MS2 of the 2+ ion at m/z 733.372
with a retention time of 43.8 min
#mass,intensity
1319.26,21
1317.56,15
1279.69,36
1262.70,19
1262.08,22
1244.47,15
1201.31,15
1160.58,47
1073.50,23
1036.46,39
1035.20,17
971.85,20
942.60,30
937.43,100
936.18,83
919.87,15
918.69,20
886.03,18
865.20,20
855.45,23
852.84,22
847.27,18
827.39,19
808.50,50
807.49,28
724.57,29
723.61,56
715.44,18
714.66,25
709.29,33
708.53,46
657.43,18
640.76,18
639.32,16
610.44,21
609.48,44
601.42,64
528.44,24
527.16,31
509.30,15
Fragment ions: y10-H2O++ (528.44) | y6 (601.42) | b6 (639.32) | y8 (827.39) | b8-H2O (847.27) | b8 (865.20) | y9 (942.60) | y10 (1073.50) | y11 (1160.58) | b12-H2O (1244.47) | b12 (1262.70)
Candidate sequences: {"M[Oxidation]SASMDLIGQVLGK": "firm, 98%"}
Formula: C61H108N16O21S2
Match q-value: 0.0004
Measured neutral mass: 1464.729 Da

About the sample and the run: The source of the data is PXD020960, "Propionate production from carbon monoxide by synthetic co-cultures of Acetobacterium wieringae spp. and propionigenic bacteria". Species in the dataset: Acetobacterium wieringae and Anaerotignum neopropionicum DSM 3847. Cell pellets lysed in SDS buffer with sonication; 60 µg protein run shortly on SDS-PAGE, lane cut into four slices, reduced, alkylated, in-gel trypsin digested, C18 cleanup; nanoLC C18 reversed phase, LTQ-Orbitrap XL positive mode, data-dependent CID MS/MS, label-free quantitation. The sample: strain: Acetobacterium wieringae strain JM + Anaerotignum neopropionicum DSM 3847; material: cell pellet; treatment: carbon monoxide with 20 mM acetate; medium: basal medium with 1 mM formate, 0.1 g/L yeast extract, 20 mM acetate, CO/N2/CO2 (50:30:20) headspace; time: day 15; extract: SDS lysate, in-gel trypsin digest; fraction: gel slice 2. Peptides were produced with trypsin as the protease. The data were collected using CID fragmentation. Fragments were measured at unit resolution, so match them within 0.5 m/z.